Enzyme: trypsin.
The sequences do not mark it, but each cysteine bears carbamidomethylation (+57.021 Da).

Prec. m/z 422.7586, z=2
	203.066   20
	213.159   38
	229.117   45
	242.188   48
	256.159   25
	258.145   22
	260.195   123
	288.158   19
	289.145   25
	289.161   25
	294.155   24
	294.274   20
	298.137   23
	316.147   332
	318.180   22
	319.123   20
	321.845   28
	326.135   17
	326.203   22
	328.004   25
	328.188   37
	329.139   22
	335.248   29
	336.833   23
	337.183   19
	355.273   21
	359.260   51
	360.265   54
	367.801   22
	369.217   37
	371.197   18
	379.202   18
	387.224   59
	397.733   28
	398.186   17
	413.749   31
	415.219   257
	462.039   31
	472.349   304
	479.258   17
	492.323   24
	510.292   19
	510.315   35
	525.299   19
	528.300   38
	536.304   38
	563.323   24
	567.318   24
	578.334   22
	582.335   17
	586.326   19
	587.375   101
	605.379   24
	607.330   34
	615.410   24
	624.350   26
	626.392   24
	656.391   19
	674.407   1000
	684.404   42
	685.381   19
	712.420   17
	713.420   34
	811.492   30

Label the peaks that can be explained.
203.066 [internal SD], 213.159 [internal LV], 229.117 [internal DL], 242.188 [y_2-H2O+], 258.145 [b_3+], 260.195 [y_2+], 328.188 [internal DLV], 359.260 [y_3+], 413.749 [prec-H2O++], 415.219 [internal SDLV], 472.349 [y_4+], 567.318 [b_6-H2O+], 587.375 [y_5+], 656.391 [y_6-H2O+], 674.407 [y_6+]

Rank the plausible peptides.
GISDLVLK
Match probability: 99%

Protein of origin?
ATP-binding cassette sub-family D member 3 (ABCD3, P28288), residues 536 to 543.

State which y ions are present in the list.
y2, y3, y4, y5 and y6.

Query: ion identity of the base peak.
m/z 674.407 is identified as y_6+, representing the last 6 residues (SDLVLK), charge 1+.